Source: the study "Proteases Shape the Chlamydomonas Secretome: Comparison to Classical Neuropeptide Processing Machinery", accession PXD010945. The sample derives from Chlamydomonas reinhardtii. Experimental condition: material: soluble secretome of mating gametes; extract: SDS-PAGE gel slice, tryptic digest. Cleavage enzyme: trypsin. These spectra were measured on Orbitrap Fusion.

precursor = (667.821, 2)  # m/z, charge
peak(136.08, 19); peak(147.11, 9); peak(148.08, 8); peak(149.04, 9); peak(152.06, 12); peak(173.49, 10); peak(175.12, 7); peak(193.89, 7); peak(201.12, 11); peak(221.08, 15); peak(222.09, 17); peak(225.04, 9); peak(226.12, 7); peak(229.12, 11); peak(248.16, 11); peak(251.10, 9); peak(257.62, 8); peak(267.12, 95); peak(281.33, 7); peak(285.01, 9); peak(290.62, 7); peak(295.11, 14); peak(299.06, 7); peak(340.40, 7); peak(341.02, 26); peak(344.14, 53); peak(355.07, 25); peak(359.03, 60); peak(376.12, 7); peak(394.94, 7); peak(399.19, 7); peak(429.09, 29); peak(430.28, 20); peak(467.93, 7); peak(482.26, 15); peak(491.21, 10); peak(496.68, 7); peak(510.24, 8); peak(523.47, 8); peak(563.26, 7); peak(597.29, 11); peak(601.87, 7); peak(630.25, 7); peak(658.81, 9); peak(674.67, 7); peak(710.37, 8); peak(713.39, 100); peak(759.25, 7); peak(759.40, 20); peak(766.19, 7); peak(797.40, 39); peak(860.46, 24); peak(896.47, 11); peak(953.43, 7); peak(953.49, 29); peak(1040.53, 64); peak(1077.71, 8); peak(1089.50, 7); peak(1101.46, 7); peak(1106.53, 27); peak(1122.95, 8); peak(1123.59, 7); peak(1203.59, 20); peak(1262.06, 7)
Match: MYSGVSLDSFTK
Certainty: near certain, 99%
Formula: C59H91N13O20S
Share of listed intensity explained: 33%
Bond coverage: 10 of 11
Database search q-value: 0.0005
From protein: Histidinol dehydrogenase, chloroplastic (CHLRE_02g077350v5, A0A2K3E0A8)
Position in protein: 381-392
Order not fixed by the main ion series: S9-F10
Labelled peaks: 267.12: a2, 1040.53: y10, 797.40: y7, 953.49: y9, 1203.59: y11, 136.08: Imm-Y, 482.26: y4, 295.11: b2, 896.47: y8, 597.29: y5, 248.16: y2, 658.81: p-H2O 2+, 147.11: y1, 710.37: y6